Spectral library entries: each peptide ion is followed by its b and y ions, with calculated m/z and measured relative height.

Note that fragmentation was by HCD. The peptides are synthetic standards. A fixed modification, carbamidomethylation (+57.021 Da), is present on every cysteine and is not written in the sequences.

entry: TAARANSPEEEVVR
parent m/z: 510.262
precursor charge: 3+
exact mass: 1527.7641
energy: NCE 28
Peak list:
173.092 [250] b2;
175.119 [110] y1;
244.129 [10] b3;
274.187 [100] y2;
293.159 [40] b6++;
316.174 [10] y5++;
336.675 [120] b7++;
373.256 [180] y3;
385.201 [70] b8++;
400.230 [30] b4;
429.222 [759] y7++;
449.723 [80] b9++;
471.267 [20] b5;
472.738 [80] y8++;
502.298 [360] y4;
514.244 [50] b10++;
578.765 [30] b11++;
585.310 [220] b6;
631.341 [639] y5;
643.328 [60] y11++;
672.342 [699] b7;
678.847 [999] y12++;
714.365 [300] y13++;
760.384 [290] y6;
857.436 [240] y7;
898.438 [100] b9;
944.468 [20] y8;
1027.480 [20] b10

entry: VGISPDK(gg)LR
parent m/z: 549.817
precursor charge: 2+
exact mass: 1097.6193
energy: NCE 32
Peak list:
157.097 [90] b2;
175.119 [70] y1;
270.181 [80] b3;
288.203 [50] y2;
357.213 [90] b4;
371.714 [360] y5++;
406.219 [40] b7++;
415.230 [260] y6++;
471.772 [20] y7++;
530.341 [130] y3;
645.368 [90] y4;
742.421 [999] y5;
811.431 [30] b7;
829.453 [839] y6;
942.537 [80] y7;
999.558 [190] y8

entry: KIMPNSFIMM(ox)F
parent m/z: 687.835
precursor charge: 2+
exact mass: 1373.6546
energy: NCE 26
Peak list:
166.086 [210] y1;
242.186 [80] b2;
313.122 [999] y2;
373.227 [639] b3;
409.715 [40] b7++;
444.162 [629] y3;
466.257 [140] b8++;
531.777 [220] b9++;
557.246 [90] y4;
584.323 [50] b5;
605.295 [390] b10++;
671.354 [80] b6;
704.315 [60] y5;
791.347 [20] y6;
818.423 [260] b7;
931.507 [779] b8;
1002.442 [529] y8;
1062.547 [769] b9;
1133.483 [60] y9;
1209.583 [130] b10

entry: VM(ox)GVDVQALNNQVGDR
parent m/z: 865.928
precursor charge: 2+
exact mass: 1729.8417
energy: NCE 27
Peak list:
175.119 [200] y1;
247.111 [709] b2;
290.146 [60] y2;
304.133 [519] b3;
347.167 [719] y3;
403.201 [460] b4;
446.236 [310] y4;
518.228 [599] b5;
557.784 [20] y10++;
574.294 [160] y5;
607.318 [10] y11++;
617.296 [280] b6;
688.337 [340] y6;
742.876 [60] y14++;
745.355 [220] b7;
802.380 [789] y7;
816.392 [290] b8;
915.464 [649] y8;
929.476 [100] b9;
986.501 [979] y9;
1043.519 [40] b10;
1114.560 [999] y10;
1157.562 [20] b11;
1213.628 [350] y11;
1285.620 [50] b12;
1328.655 [749] y12;
1384.689 [50] b13;
1427.724 [70] y13;
1484.745 [470] y14;
1556.737 [20] b15

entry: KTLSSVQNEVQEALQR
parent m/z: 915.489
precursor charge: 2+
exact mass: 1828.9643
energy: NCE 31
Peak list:
175.119 [240] y1;
230.150 [100] b2;
303.178 [190] y2;
343.234 [110] b3;
416.262 [190] y3;
430.266 [80] b4;
487.299 [330] y4;
517.298 [110] b5;
607.810 [20] y10++;
616.366 [460] b6;
707.862 [10] b13++;
744.400 [589] y6;
800.918 [110] y14++;
843.468 [420] y7;
851.442 [90] y15++;
858.468 [80] b8;
972.511 [280] y8;
987.511 [150] b9;
1086.554 [799] y9;
1214.612 [999] y10;
1313.681 [320] y11;
1343.680 [100] b12;
1400.713 [450] y12;
1414.717 [60] b13;
1487.745 [509] y13;
1527.801 [70] b14;
1600.829 [210] y14;
1655.860 [30] b15;
1701.877 [150] y15

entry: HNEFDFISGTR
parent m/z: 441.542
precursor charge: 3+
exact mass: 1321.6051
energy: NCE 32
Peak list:
175.119 [130] y1;
210.614 [20] y4++;
252.109 [150] b2;
276.167 [30] y2;
333.188 [160] y3;
381.152 [120] b3;
420.220 [999] y4;
528.220 [50] b4;
533.304 [160] y5;
643.247 [350] b5;
680.373 [30] y6;
790.315 [180] b6

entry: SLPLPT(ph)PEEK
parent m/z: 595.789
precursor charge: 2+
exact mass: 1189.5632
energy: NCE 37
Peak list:
147.113 [70] y1;
201.123 [220] b2;
276.155 [220] y2;
298.176 [140] b3;
390.662 [390] y6++;
405.198 [40] y3;
495.731 [70] y8++;
502.251 [999] y4;
780.318 [789] y6;
990.454 [100] y8

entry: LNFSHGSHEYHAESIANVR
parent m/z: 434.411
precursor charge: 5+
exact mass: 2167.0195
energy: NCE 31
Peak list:
175.119 [500] y1;
194.619 [30] y3++;
228.134 [320] b2;
230.137 [30] y4++;
274.187 [350] y2;
375.203 [30] b3;
388.230 [999] y3;
437.195 [60] b11+++;
459.267 [979] y4;
460.874 [40] b12+++;
503.888 [80] b13+++;
505.228 [50] b9++;
532.899 [60] b14+++;
569.605 [30] y15+++;
572.352 [60] y5;
586.760 [30] b10++;
655.289 [200] b11++;
659.383 [100] y6;
690.808 [120] b12++;
755.329 [130] b13++;
785.374 [80] y14++;
788.426 [70] y7;
798.845 [140] b14++;
859.463 [80] y8;
1009.449 [30] b9;
1172.512 [80] b10

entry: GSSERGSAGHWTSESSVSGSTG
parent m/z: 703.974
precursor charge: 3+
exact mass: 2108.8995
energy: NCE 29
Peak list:
145.061 [60] b2;
177.087 [879] y2;
232.093 [89] b3;
408.173 [164] y5;
463.707 [343] b10++;
556.747 [373] b11++;
607.271 [373] b12++;
650.787 [149] b13++;
715.308 [641] b14++;
758.824 [775] b15++;
789.349 [149] b9;
802.340 [999] b16++;
851.874 [447] b17++;
895.390 [283] b18++;
923.901 [447] b19++;
926.407 [403] b10;
967.417 [298] b20++;
1112.487 [209] b11

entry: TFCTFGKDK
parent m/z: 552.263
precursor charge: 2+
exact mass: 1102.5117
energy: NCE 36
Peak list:
147.113 [110] y1;
249.123 [330] b2;
262.140 [200] y2;
390.235 [110] y3;
409.154 [140] b3;
428.205 [140] y7++;
447.256 [410] y4;
501.739 [70] y8++;
594.325 [440] y5;
695.372 [539] y6;
855.403 [999] y7;
1002.471 [60] y8

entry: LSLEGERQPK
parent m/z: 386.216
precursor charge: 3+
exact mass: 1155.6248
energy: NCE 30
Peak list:
147.113 [50] y1;
201.123 [400] b2;
244.166 [230] y2;
264.666 [10] y4++;
357.698 [180] y6++;
372.224 [20] y3;
422.220 [340] y7++;
478.762 [410] y8++;
522.278 [869] y9++;
528.325 [130] y4;
657.368 [80] y5;
714.389 [839] y6;
843.432 [999] y7